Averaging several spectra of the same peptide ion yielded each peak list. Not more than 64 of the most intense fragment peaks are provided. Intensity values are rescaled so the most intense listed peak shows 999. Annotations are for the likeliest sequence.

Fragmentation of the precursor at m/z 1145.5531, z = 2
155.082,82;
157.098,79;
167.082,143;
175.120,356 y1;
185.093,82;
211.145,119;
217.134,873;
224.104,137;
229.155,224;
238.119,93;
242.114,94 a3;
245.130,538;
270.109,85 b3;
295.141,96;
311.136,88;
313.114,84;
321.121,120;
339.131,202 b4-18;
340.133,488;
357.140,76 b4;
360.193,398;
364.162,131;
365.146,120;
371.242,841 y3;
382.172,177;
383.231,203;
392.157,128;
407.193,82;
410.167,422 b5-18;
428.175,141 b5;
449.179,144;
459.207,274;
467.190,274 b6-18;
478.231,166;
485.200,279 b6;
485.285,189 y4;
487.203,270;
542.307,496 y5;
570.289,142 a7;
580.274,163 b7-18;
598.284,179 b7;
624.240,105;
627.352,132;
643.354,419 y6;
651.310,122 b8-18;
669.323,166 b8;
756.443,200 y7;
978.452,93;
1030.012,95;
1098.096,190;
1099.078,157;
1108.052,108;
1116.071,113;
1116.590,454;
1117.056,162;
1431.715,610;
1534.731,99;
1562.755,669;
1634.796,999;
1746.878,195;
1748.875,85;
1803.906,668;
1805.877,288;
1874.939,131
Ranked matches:
#1 DGPSAGIAMC(cam)TALVSCLTGNPVR | fairly confident
Molecular formula: C94H160N28O32S3 | Intensity explained: 31% | Organism: Escherichia coli | Residues the ladder does not order: D1-P3, M9-C16, P21-V22

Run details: Sampled organism(s): Escherichia coli. Fragmentation was carried out by HCD.